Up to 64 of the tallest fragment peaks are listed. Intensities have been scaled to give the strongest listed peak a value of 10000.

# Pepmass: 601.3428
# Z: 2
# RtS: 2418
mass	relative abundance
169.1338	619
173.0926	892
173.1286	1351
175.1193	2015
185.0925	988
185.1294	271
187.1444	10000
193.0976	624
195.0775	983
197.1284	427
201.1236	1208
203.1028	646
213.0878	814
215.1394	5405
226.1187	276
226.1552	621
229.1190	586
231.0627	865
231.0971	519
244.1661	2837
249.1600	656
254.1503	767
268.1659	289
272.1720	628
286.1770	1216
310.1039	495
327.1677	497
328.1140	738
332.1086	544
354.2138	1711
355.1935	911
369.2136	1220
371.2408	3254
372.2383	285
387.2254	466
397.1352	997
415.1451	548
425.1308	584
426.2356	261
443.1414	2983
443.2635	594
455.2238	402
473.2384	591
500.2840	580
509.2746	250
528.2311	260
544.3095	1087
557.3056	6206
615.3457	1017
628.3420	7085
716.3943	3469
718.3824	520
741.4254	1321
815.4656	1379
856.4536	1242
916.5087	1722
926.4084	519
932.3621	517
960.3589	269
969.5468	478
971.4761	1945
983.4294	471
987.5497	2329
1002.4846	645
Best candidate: TLATVTATAQPK
How sure: 0.99
Close rivals: none
Modifications: none
Elemental formula: C52H92N14O18
Monoisotopic mass: 1200.6714 Da
Explained intensity: 47%
Bonds covered: 8 of 11
Assigned peaks: 173.09 [int. AT]; 173.13 [int. TV-CO]; 185.13 [int. LA]; 187.14 [a2]; 197.13 [b2-H2O]; 201.12 [int. TV]; 215.14 [b2]; 226.12 [int. QP]; 226.16 [y2-H2O]; 244.17 [y2]; 268.17 [b3-H2O]; 286.18 [b3]; 354.21 [y3-H2O]; 369.21 [b4-H2O]; 387.23 [b4]; 426.24 [y4-NH3]; 443.26 [y4]; 544.31 [y5]; 615.35 [y6]; 716.39 [y7]; 815.47 [y8]; 916.51 [y9]; 969.55 [y10-H2O]; 987.55 [y10]

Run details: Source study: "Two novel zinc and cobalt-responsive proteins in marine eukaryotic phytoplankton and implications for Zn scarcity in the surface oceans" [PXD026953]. Recorded for this sample: organism: Thalassiosira pseudonana; strain: CCMP1335; material: whole cells; treatment: cobalt added (no zinc); time: log phase; medium: EDTA-buffered trace metal seawater medium. The proteins had been digested by trypsin. Instrument used: Q Exactive.